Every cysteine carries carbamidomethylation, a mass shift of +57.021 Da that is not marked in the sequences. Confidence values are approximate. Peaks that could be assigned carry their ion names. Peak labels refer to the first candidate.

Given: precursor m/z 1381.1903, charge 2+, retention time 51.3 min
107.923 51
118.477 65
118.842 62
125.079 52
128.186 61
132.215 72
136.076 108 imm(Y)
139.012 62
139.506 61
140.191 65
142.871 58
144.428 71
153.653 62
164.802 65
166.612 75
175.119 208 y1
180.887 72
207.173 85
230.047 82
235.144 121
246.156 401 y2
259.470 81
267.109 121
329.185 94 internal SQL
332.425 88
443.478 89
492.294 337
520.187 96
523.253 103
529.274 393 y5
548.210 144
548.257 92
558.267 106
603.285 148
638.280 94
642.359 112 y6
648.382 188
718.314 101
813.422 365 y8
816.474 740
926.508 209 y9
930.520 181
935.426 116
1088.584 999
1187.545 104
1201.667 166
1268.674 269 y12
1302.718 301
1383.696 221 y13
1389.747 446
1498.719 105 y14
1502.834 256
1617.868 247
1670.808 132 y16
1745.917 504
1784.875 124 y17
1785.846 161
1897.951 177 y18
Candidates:
  VGSESQLYINATDDGWVIGNLPADAR, probability 90%
Chemical formula: C120H185N33O42; Matched intensity: 29%; Bond coverage: 12 of 25; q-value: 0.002; Order not fixed by the main ion series: V1-Y8, A11-T12, G15-V17, G19-N20, P22-D24

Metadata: Sampled organism(s): Prevotella intermedia ATCC 25611 = DSM 20706. Sample conditions: strain: ATCC 25611. Proteins were cut into peptides with trypsin. Analysis was carried out on Orbitrap Fusion Lumos.